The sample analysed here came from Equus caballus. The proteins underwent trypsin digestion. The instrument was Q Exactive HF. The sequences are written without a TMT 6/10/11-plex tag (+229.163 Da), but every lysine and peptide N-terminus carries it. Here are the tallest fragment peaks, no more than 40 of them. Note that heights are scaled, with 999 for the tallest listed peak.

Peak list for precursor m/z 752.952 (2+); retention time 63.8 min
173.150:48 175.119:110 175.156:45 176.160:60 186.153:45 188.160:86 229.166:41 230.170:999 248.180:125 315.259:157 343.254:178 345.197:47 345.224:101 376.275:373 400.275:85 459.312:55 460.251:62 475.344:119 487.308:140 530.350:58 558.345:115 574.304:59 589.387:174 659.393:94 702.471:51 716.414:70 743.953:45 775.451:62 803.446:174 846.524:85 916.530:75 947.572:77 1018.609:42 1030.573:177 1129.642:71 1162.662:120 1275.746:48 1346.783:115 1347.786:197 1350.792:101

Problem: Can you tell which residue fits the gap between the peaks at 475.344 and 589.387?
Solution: Here the gap is 114.043, a match for asparagine (N) with its residue mass of 114.043.

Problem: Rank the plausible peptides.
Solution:
1. LGSATGSINVK	0.99

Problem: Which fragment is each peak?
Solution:
ion	m/z
whole tag	230.170
a1+	315.259
b1+	343.254
y1+	376.275
b2+	400.275
a3+	459.312
y2+	475.344
b3+	487.308
a4+	530.350
b4+	558.345
y3+	589.387
b5+	659.393
y4+	702.471
b6+	716.414
prec-H2O++	743.953
a7+	775.451
b7+	803.446
y6+	846.524
b8+	916.530
y7+	947.572
y8+	1018.609
b9+	1030.573
b10+	1129.642
y10+	1162.662

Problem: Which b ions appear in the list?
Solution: b1, b2, b3, b4, b5, b6, b7, b8, b9 and b10.

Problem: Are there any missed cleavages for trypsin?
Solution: No missed cleavages.